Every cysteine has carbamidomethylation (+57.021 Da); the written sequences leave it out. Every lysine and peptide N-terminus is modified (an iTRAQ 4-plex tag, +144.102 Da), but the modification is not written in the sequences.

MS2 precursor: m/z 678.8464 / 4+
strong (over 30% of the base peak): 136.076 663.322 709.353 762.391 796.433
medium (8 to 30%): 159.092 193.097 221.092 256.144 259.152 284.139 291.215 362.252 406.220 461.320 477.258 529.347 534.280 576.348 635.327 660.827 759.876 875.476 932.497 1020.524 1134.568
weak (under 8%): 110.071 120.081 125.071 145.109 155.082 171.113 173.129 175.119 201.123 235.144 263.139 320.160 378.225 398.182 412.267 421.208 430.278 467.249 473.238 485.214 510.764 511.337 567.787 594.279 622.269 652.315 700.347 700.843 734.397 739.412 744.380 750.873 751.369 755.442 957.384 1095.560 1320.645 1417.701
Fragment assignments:
| m/z | ion |
|---|---|
| 291.22 | y1 +K |
| 362.25 | y2 +A |
| 461.32 | y3 +V |
| 576.35 | y4 +D |
| 739.41 | y5 +Y |
| 796.43 | y6 +G |
| 467.25 | y7²⁺ +H |
| 1020.52 | y8 +S |
| 510.76 | y8²⁺ |
| 1134.57 | y9 +N |
| 567.79 | y9²⁺ |
| 1320.65 | y10 +W |
| 660.83 | y10²⁺ |
| 1417.70 | y11 +P |
| 709.35 | y11²⁺ |
| 473.24 | y11³⁺ |
| 759.88 | y12²⁺ +T |
| 259.15 | b1 +N |
| 406.22 | b2 +F |
| 477.26 | b3 +A |
| 534.28 | b4 +G |
| 663.32 | b5 +E |
| 762.39 | b6 +V |
| 875.48 | b7 +L |
| 932.50 | b8 +G |
| 1095.56 | b9 +Y |
| 652.32 | y10-NH3²⁺ |
| 700.35 | y11-H2O²⁺ |
| 700.84 | y11-NH3²⁺ |
| 750.87 | y12-H2O²⁺ |
| 751.37 | y12-NH3²⁺ |
| 744.38 | b6-H2O |
| 378.23 | a2 |
| 635.33 | a5 |
| 734.40 | a6 |
| 171.11 | int LG |
| 173.13 | int VT-CO |
| 193.10 | int GY-CO |
| 201.12 | int VT |
| 221.09 | int GY |
| 235.14 | int YV-CO |
| 256.14 | int PW-CO |
| 263.14 | int YV |
| 284.14 | int PW |
| 320.16 | int GYV |
| 398.18 | int PWN |
| 421.21 | int GYVT |
| 485.21 | int PWNS |
| 622.27 | int PWNSH |
| 110.07 | immonium H |
| 120.08 | immonium F |
| 136.08 | immonium Y |
| 159.09 | immonium W |
| 145.11 | tag ion |
Peptide: NFAGEVLGYVTPWNSHGYDVAK
Certainty: 99%
Formula: C120[13C]6H182N30[15N]2O35; Calculated monoisotopic mass: 2711.3587 Da; Mass error: -0.8 ppm; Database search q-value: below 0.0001; From protein: Chitinase domain-containing protein 1 (Chid1, Q922Q9); Position in protein: 76-97; Taxon: Mus musculus; Measured neutral mass: 2711.356 Da; Residues whose order the peaks leave open: none

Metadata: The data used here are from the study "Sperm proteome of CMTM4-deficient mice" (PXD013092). The analysed material came from Mus musculus. Conditions of this sample: material: sperm; itraq mix: Cmtm4 knockout and wild type. The digesting enzyme was trypsin. Instrument | Q Exactive.